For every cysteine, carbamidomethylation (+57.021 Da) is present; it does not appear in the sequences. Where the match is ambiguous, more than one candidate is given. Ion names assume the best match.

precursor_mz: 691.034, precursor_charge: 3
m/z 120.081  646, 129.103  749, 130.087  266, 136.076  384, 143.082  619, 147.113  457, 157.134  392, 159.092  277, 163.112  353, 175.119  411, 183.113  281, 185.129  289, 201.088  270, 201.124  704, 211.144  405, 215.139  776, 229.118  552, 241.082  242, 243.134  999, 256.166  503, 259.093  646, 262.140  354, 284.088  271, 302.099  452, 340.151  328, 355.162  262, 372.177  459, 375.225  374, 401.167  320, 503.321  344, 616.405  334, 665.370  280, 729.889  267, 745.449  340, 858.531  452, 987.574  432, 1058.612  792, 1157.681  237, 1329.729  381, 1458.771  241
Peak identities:
y1	147.113
y2	262.140
y3	375.225
y4	503.321
y5	616.405
y6	745.449
y7	858.531
y8	987.574
y9	1058.612
y10	1157.681
y12	1329.729
y12 2+	665.370
y13	1458.771
y13 2+	729.889
b2	143.082
b3	256.166
y1-H2O	129.103
y1-NH3	130.087
internal-EGD-H2O	284.088
internal-EGD	302.099
internal-LEE	372.177
internal-VEGD	401.167
Best match: AALEEVEGDVAELELKLDK [99%]
Elemental formula: C90H151N21O34
Share of listed intensity explained: 52%
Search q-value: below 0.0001
From protein: Arf-GAP with coiled-coil, ANK repeat and PH domain-containing protein 2 (ACAP2, Q15057)
Species: Homo sapiens
Measured neutral mass: 2070.080 Da
Order not shown by the fragments: E4-V6, G8-D9

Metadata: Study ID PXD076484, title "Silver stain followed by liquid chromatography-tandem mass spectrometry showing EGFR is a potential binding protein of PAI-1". Taxon: Homo sapiens. Anti-Flag affinity gel immunoprecipitation from Panc-1 lysates, Flag-peptide elution, gel electrophoresis with silver stain, LC-MS/MS on Q Exactive Plus. Proteins were subjected to digestion with trypsin. Instrument: Q Exactive Plus; fragmentation: HCD.